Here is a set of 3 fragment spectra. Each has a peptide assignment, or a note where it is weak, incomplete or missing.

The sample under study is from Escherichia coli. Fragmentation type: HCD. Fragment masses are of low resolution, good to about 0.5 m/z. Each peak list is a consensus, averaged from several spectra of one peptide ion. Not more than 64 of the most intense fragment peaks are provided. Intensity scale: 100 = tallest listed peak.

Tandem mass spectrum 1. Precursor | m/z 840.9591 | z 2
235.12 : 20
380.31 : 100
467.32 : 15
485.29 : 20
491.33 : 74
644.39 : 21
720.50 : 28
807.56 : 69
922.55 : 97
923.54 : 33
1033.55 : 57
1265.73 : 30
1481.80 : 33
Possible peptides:
1) SISEITQDSLVQGL(+6)GK	90%
Modifications: a heavy SILAC label on L14
Assignments:
380.31,y4
922.55,y9
491.33,y5-NH3
807.56,y8
1033.55,y10-NH3
923.54,y9 isotope
720.50,y7

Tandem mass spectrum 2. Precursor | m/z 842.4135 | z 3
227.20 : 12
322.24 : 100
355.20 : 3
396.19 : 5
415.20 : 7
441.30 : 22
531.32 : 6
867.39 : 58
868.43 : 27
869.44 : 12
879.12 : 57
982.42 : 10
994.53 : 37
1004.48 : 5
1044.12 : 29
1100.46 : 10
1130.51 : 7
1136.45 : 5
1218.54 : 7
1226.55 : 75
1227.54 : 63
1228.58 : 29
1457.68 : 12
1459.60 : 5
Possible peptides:
1) VDIL(+6)VNN(deam)AGGGGPKPFDMPMADFR	30%
2) VDIL(+6)VN(deam)NAGGGGPKPFDMPMADFR	30%
Assignments for the leading candidate:
322.24,y2
1226.55,y10
1227.54,y10 isotope
867.39,y7
868.43,y7 isotope
982.42,y8

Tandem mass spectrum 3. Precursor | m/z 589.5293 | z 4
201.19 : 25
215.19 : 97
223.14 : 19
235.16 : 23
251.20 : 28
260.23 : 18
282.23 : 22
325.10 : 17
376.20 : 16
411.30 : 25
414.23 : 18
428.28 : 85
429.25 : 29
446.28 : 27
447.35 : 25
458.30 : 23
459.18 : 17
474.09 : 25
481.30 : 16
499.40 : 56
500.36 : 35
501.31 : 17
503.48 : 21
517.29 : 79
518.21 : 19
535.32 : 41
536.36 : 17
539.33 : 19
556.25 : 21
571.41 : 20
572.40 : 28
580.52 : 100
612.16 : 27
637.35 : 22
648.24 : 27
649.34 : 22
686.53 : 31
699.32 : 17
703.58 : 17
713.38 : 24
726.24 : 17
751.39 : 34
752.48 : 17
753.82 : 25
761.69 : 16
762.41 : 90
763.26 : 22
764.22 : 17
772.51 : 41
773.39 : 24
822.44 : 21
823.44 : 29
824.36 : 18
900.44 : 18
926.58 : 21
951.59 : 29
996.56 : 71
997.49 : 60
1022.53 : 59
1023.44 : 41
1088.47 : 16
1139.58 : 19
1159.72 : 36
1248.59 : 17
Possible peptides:
1) YAGQDIVSN(deam)ASC(cam)TTNC(cam)LAPLAK	55%
2) YAGQDIVSNASC(cam)TTN(deam)C(cam)LAPLAK	45%
Assignments for the leading candidate:
428.28,y4
517.29,b5-H2O
499.40,y5
772.51,y7
535.32,b5
429.25,y4 isotope
648.24,b6
201.19,y2-NH3
411.30,y4-NH3
773.39,y7 isotope
235.16,b2
518.21,b5-H2O isotope
1248.59,y11
536.36,b5 isotope
481.30,y5-H2O
761.69,y14^2+
1088.47,y10